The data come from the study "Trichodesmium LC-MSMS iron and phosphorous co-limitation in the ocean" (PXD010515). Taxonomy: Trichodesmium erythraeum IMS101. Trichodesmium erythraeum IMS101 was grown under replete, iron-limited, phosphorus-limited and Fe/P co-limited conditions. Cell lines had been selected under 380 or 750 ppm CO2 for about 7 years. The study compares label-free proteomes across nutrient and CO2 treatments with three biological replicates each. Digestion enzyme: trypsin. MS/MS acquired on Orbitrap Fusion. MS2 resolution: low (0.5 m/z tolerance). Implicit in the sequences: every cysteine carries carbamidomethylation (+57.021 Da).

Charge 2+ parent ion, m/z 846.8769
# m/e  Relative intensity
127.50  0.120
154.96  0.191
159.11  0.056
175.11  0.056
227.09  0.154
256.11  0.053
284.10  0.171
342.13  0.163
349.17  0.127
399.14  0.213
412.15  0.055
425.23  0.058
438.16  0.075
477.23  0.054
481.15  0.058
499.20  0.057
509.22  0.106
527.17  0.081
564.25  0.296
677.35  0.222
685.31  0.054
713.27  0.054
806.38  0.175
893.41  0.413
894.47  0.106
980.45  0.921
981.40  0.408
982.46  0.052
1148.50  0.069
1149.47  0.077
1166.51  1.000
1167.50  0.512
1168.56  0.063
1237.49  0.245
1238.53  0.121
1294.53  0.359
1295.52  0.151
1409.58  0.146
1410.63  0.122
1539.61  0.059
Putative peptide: GPEDGAWSSEISQSSR (confident)
Molecular formula: C69H105N21O29
Precursor mass error: +0.3 ppm
Bonds covered: 13 of 15
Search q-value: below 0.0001
Stretches of unproven order: G1-P2
What each peak is:
b2	154.96
immonium W	159.11
y1	175.11
a3	256.11
b3	284.10
y3	349.17
b4	399.14
b5-H2O	438.16
y4	477.23
a6	499.20
b6-H2O	509.22
b6	527.17
y5	564.25
y6	677.35
a7	685.31
b7	713.27
y7	806.38
y8	893.41
y8 M+1	894.47
y9	980.45
y9 M+1	981.40
y10-H2O	1148.50
y10-NH3	1149.47
y10	1166.51
y10 M+1	1167.50
y11	1237.49
y11 M+1	1238.53
y12	1294.53
y12 M+1	1295.52
y13	1409.58
y13 M+1	1410.63